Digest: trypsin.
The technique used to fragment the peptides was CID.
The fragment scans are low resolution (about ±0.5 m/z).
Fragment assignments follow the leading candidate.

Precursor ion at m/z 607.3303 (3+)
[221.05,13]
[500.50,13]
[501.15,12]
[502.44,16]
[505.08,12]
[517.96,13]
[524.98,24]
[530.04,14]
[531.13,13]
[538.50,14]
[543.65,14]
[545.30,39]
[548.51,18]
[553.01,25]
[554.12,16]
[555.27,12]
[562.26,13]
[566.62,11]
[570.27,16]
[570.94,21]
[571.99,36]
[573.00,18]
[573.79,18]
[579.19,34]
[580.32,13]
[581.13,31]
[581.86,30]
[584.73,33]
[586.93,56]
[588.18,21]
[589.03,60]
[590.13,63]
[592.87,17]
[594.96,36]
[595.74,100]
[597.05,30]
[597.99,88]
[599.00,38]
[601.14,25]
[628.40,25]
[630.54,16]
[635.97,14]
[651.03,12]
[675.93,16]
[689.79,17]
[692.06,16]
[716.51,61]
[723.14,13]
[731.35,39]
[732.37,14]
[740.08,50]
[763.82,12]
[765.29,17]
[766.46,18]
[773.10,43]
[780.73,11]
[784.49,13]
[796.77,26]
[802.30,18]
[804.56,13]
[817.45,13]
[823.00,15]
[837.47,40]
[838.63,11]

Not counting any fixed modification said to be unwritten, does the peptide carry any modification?
No reportable modification.

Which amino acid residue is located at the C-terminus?
Lysine (K)

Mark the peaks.
502.44: y4
630.54: y5
731.35: y6
802.30: y7
562.26: y10 2+
740.08: y13 2+
545.30: b10 2+
595.74: b11 2+
716.51: b13 2+
773.10: b14 2+
837.47: b15 2+
784.49: y7-H2O
586.93: b11-H2O 2+
732.37: y6 isotope

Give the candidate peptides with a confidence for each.
VQNELLASYATQLLEK [high, 99%]

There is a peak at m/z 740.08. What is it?
The ion observed at m/z 740.08 is y13 2+. It represents the last 13 residues (ELLASYATQLLEK), charge 2+.

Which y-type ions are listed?
y4, y5, y6, y7, y10 and y13.